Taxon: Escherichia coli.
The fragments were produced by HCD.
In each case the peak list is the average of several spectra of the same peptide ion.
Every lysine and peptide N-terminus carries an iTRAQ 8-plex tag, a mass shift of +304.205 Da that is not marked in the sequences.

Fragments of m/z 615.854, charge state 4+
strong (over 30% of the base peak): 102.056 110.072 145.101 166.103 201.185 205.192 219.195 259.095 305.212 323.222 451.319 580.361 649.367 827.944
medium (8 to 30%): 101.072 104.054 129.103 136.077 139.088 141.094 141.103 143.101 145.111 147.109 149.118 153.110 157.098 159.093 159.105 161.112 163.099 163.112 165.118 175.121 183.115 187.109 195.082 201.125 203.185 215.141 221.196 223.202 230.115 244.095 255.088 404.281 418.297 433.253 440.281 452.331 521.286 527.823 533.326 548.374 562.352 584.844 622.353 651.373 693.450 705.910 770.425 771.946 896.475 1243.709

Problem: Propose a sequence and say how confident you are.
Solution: SETKNELEDLLEK, probability 99%

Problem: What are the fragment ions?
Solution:
ion	m/z
imm. E	102.056
intact tag	305.212
y1	451.319
b2	521.286
b4++	527.823
y2-H2O	562.352
y2	580.361
b5++	584.844
b6++	649.367
y3	693.450
b7++	705.910
b8++	770.425
b9++	827.944

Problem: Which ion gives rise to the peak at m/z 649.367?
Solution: The peak at m/z 649.367 is assigned to b6++, which represents the first 6 residues (SETKNE), charge 2+.

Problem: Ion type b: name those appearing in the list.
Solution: b2, b4, b5, b6, b7, b8 and b9.

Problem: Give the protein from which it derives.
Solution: Protein SseB (sseB, P0AFZ1), residues 2 to 14.